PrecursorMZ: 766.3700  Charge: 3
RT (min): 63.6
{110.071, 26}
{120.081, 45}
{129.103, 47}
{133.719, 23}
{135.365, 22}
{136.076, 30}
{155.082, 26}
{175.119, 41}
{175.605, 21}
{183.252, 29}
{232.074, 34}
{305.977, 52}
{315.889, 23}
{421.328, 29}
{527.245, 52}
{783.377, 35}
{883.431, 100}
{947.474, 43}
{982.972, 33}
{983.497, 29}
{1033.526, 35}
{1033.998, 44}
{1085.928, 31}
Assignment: AC(cam)TAQSLGNLLDMMYREPAR
Reliability: high
Formula: C95H157N29O31S3
Calculated monoisotopic mass: 2296.0762 Da
Error: +5.2 ppm
Explained intensity: 47%
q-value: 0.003
Organism: Homo sapiens
Ion assignments: 136.076 (Imm-Y), 175.119 (y1), 232.074 (b2), 527.245 (y8²⁺), 783.377 (y13²⁺), 883.431 (y15²⁺), 947.474 (y16²⁺), 982.972 (y17²⁺), 1033.526 (y18²⁺)

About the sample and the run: The sample originates from Homo sapiens. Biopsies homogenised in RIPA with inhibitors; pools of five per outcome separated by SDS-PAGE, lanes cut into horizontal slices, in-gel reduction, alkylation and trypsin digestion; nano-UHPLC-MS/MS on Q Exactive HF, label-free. Sample conditions: run type: fraction series; material: kidney cortex biopsy, pooled; fraction: gel slice 19. Digested with trypsin. The spectra were recorded on Q Exactive HF.